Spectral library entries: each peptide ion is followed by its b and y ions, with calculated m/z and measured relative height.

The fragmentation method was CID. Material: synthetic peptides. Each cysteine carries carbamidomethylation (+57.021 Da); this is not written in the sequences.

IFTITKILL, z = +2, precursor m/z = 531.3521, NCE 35
243.6861  0.01 = y4²⁺
245.1860  0.16 = y2
261.1598  0.35 = b2
352.7207  0.01 = b6²⁺
358.2700  0.03 = y3
362.2074  0.14 = b3
401.2758  0.04 = y7²⁺
409.2627  0.05 = b7²⁺
465.8048  0.32 = b8²⁺
474.8101  0.10 = y8²⁺
475.2915  0.10 = b4
486.3650  0.11 = y4
576.3392  0.04 = b5
587.4127  0.26 = y5
700.4968  0.18 = y6
704.4341  0.06 = b6
801.5444  1.00 = y7
817.5182  0.40 = b7
930.6023  0.37 = b8
948.6129  0.03 = y8

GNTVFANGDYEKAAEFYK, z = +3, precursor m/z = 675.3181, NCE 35
229.1259  0.01 = y3²⁺
273.1194  0.02 = b3
310.1761  0.01 = y2
329.1658  0.01 = y5²⁺
364.6843  0.01 = y6²⁺
372.1878  0.03 = b4
428.7318  0.01 = y7²⁺
457.2445  0.01 = y3
493.2531  0.01 = y8²⁺
519.2562  0.02 = b5
574.7848  0.03 = y9²⁺
586.2871  0.01 = y4
590.2933  0.02 = b6
632.2982  0.01 = y10²⁺
657.3243  0.12 = y5
660.8090  0.05 = y11²⁺
684.3149  0.01 = b13²⁺
704.3362  0.01 = b7
717.8304  0.09 = y12²⁺
719.8335  0.01 = b14²⁺
728.3614  0.01 = y6
753.3490  0.17 = y13²⁺
761.3577  0.01 = b8
784.3548  0.01 = b15²⁺
826.8832  1.00 = y14²⁺
856.4564  0.01 = y7
857.8890  0.01 = b16²⁺
876.3846  0.27 = b9
876.4174  0.27 = y15²⁺
926.9412  0.10 = y16²⁺
939.4207  0.01 = b17²⁺
985.4989  0.01 = y8
1039.4480  0.01 = b10
1148.5623  0.01 = y9
1168.4906  0.01 = b11
1263.5892  0.01 = y10
1320.6107  0.01 = y11

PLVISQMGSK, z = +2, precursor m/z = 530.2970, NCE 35
147.1128  0.01 = y1
211.1441  0.41 = b2
234.1448  0.01 = y2
291.1663  0.04 = y3
310.2125  0.37 = b3
319.1523  0.01 = y6²⁺
422.2068  0.07 = y4
423.2966  0.14 = b4
425.2286  0.02 = y8²⁺
481.7706  0.04 = y9²⁺
510.3286  0.09 = b5
550.2654  0.07 = y5
637.2974  0.51 = y6
638.3872  0.14 = b6
750.3815  0.71 = y7
769.4277  0.03 = b7
826.4492  0.02 = b8
849.4499  1.00 = y8
913.4811  0.04 = b9
962.5339  0.09 = y9

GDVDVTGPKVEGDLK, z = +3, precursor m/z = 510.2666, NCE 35
147.1128  0.01 = y1
173.0557  0.05 = b2
260.1969  0.04 = y2
272.1241  0.05 = b3
281.1476  0.01 = y5²⁺
330.6818  0.01 = y6²⁺
375.2238  0.01 = y3
387.1510  0.03 = b4
432.2453  0.01 = y4
435.2218  0.01 = b9²⁺
443.2556  0.01 = y8²⁺
471.7664  0.09 = y9²⁺
484.7560  0.01 = b10²⁺
486.2195  0.04 = b5
522.2902  0.12 = y10²⁺
549.2773  0.01 = b11²⁺
561.2878  0.01 = y5
571.8244  0.17 = y11²⁺
577.7880  0.01 = b12²⁺
587.2672  0.03 = b6
629.3379  1.00 = y12²⁺
635.3015  0.04 = b13²⁺
644.2886  0.01 = b7
660.3563  0.01 = y6
678.8721  0.84 = y13²⁺
691.8436  0.01 = b14²⁺
736.3856  0.01 = y14²⁺
741.3414  0.01 = b8
869.4363  0.01 = b9
885.5040  0.01 = y8
968.5048  0.01 = b10
1097.5474  0.01 = b11

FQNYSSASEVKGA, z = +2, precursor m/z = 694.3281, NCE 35
275.1714  0.28 = y3
276.1343  0.41 = b2
374.2398  0.19 = y4
390.1772  0.11 = b3
418.2114  0.01 = y9²⁺
503.2824  0.08 = y5
553.2405  0.25 = b4
556.7646  0.01 = y11²⁺
590.3144  0.27 = y6
621.2935  0.09 = b11²⁺
640.2725  0.12 = b5
649.8042  0.15 = b12²⁺
661.3515  0.18 = y7
727.3046  0.04 = b6
748.3835  0.27 = y8
798.3417  0.07 = b7
835.4156  0.64 = y9
885.3737  0.05 = b8
998.4789  0.31 = y10
1014.4163  0.11 = b9
1112.5219  1.00 = y11
1113.4847  0.86 = b10
1240.5804  0.01 = y12
1241.5797  0.02 = b11

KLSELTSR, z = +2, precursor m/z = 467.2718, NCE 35
175.1190  0.07 = y1
229.6341  0.01 = b4²⁺
242.1863  0.29 = b2
262.1510  0.09 = y2
303.1663  0.01 = y5²⁺
329.2183  0.05 = b3
363.1987  0.13 = y3
380.2160  0.02 = b7²⁺
476.2827  0.24 = y4
571.3450  0.05 = b5
605.3253  0.13 = y5
672.3926  0.03 = b6
692.3574  1.00 = y6
759.4247  0.01 = b7
805.4414  0.44 = y7

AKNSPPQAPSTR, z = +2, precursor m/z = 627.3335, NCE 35
175.1190  0.01 = y1
200.1394  0.06 = b2
276.1666  0.01 = y2
298.1635  0.01 = b6²⁺
314.1823  0.06 = b3
330.1772  0.01 = y6²⁺
362.1928  0.01 = b7²⁺
363.1987  0.01 = y3
378.7036  0.02 = y7²⁺
401.2143  0.16 = b4
427.2299  0.28 = y8²⁺
446.2378  0.01 = b9²⁺
460.2514  0.26 = y4
470.7460  0.02 = y9²⁺
498.2671  0.02 = b5
531.2885  0.13 = y5
591.8149  0.07 = y11²⁺
595.3198  0.04 = b6
659.3471  0.02 = y6
723.3784  0.05 = b7
756.3999  0.22 = y7
794.4155  0.11 = b8
853.4526  1.00 = y8
891.4683  0.01 = b9
940.4847  0.33 = y9
978.5003  0.01 = b10
1054.5276  0.37 = y10
1079.5480  0.02 = b11